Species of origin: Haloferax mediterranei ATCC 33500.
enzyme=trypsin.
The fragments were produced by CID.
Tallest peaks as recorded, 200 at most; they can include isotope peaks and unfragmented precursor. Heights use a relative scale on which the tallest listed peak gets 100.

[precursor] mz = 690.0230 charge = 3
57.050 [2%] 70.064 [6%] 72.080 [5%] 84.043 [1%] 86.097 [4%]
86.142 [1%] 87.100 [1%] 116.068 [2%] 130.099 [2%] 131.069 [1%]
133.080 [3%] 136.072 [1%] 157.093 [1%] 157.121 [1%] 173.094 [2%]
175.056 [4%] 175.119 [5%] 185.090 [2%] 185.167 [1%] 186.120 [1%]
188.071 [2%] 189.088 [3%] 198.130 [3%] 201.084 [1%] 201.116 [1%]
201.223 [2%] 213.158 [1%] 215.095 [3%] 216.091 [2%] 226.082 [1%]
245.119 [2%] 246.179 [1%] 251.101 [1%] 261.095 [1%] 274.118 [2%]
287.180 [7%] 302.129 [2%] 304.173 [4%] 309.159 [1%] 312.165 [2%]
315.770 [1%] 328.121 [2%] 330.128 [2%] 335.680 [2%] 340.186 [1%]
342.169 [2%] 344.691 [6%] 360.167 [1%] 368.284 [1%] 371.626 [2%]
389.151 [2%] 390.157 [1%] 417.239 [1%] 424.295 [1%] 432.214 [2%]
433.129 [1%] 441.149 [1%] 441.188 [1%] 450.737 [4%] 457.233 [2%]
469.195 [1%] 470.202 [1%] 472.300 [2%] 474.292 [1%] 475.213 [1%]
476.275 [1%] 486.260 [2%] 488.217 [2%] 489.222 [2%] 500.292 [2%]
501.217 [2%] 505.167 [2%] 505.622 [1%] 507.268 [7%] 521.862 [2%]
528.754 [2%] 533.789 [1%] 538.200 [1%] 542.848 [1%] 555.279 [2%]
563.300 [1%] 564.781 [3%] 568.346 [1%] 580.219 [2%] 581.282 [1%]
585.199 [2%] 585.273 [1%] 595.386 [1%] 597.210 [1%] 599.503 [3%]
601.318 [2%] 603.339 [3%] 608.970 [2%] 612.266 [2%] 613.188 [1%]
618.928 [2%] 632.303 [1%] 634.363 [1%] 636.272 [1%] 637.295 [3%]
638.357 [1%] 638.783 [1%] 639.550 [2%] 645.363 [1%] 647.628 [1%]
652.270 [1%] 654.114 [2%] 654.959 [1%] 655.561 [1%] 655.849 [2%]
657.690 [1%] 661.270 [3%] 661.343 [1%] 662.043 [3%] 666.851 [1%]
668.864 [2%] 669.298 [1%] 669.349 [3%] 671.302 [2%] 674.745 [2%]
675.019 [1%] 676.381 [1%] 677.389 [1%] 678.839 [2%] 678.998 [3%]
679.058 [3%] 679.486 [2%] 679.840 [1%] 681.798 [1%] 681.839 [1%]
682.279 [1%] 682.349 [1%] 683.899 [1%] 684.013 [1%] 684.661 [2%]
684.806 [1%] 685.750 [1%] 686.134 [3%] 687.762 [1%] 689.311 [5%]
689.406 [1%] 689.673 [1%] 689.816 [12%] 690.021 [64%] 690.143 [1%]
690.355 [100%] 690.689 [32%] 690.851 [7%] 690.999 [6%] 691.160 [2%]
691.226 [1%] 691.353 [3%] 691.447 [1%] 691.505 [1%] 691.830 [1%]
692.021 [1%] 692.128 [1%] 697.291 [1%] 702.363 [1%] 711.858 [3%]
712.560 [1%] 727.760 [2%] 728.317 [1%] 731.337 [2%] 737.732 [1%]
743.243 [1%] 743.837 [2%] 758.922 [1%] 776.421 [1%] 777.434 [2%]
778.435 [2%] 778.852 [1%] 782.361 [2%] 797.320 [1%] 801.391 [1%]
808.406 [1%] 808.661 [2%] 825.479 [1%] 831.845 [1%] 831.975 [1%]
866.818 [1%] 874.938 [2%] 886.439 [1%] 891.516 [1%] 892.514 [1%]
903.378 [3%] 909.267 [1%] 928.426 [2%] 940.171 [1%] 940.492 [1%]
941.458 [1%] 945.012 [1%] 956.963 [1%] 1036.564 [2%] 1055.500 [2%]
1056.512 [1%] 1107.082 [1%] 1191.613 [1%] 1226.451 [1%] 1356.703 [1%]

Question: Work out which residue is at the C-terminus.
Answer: R (arginine).

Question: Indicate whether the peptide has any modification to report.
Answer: None.

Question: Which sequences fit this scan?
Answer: RFPVPDLDDLPDDLRER
Chance of being right: 99%

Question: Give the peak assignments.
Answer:
  70.06 Imm-P
  72.08 Imm-V
  84.04 Imm-E-H2O
  86.10 Imm-L/I
  175.12 y1
  201.12 b3++
  287.18 y4++
  304.17 b2
  335.68 y5-H2O++
  344.69 y5++
  450.74 y7++
  472.30 a4
  500.29 b4
  507.27 y8++
  564.78 y9++
  678.84 y11++
  681.84 b12-H2O++
  684.01 precursor-H2O+++
  690.02 precursor+++
  690.36 precursor+++ isotope
  690.69 precursor+++ 2nd isotope
  940.49 b8
  1055.50 b9
  1056.51 b9 isotope

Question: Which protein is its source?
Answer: Alkylhydroperoxidase (HFX_1239, I3R3Z2), residues 8 to 24.

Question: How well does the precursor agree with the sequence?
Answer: The calculated m/z is 690.0201, so the error is +4.2 ppm.

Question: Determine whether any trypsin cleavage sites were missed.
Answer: 2, namely after R1 and R15.

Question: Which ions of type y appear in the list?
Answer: y1, y4, y5, y7, y8, y9 and y11.